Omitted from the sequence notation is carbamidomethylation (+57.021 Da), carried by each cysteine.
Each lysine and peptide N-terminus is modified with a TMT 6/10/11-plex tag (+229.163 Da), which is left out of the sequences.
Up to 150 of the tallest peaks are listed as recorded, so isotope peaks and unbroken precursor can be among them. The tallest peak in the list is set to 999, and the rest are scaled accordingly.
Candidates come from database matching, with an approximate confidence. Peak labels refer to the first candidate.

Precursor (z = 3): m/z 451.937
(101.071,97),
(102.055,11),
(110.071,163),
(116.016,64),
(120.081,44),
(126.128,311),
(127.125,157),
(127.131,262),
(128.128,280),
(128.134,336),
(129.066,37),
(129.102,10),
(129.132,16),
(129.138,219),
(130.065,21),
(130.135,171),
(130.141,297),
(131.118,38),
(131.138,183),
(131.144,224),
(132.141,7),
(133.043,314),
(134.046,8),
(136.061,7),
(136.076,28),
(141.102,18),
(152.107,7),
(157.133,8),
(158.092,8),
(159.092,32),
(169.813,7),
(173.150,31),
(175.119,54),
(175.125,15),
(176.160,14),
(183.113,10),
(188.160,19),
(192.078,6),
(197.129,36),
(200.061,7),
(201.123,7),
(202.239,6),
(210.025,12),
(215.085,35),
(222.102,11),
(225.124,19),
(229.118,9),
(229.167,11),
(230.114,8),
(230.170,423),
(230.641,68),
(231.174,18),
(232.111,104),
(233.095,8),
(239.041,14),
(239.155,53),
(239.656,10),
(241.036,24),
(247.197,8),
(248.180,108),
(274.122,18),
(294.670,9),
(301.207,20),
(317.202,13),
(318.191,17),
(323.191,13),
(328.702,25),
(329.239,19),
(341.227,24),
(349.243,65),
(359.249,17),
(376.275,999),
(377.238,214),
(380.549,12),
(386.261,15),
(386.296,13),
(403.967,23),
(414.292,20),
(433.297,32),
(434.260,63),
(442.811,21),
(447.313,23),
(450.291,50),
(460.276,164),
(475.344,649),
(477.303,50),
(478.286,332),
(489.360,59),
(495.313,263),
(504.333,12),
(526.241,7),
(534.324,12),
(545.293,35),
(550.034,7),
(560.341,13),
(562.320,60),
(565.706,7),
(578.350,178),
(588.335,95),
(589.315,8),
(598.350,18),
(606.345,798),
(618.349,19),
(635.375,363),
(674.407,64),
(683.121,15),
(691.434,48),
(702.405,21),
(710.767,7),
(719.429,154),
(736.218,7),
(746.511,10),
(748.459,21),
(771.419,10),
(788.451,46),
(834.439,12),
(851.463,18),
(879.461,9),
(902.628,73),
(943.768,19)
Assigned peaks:
mz,ion
376.275,y(1)
475.344,y(2)
635.375,y(3)
318.191,y(3)(2+)
748.459,y(4)
377.238,b(1)
478.286,b(2)
606.345,b(3)
719.429,b(4)
879.461,b(5)
359.249,y(1)-NH3
618.349,y(3)-NH3
460.276,b(2)-H2O
588.335,b(3)-H2O
589.315,b(3)-NH3
702.405,b(4)-NH3
349.243,a(1)
450.291,a(2)
578.350,a(3)
691.434,a(4)
851.463,a(5)
230.114,internal-TQ
274.122,internal-LC
101.071,immonium Q
120.081,immonium F
133.043,immonium C(cam)
230.170,cleaved tag
126.128,reporter
127.125,reporter
127.131,reporter
128.128,reporter
128.134,reporter
129.132,reporter
129.138,reporter
130.135,reporter
130.141,reporter
131.138,reporter
131.144,reporter
132.141,reporter iso1
134.046,immonium C(cam) iso1
231.174,cleaved tag iso1
ID: FTQLCVK
Estimated probability: 99%
Mods: only the fixed ones
Molecular formula: C56[13C]8H106N12[15N]2O15S
Share of listed intensity explained: 77%
Backbone bonds with an ion: 6 of 6
Order not fixed by the main ion series: none

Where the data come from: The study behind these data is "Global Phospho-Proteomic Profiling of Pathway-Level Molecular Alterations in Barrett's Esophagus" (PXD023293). The sample was taken from Homo sapiens. Conditions of this sample: material: esophageal biopsy; multiplexed: Barrett's esophagus, paired adjacent normal and non-Barrett's control biopsies. Protease: trypsin. Instrument: Q Exactive HF-X. Where isotope peaks gave a fragment's charge, it was converted to its singly charged m/z.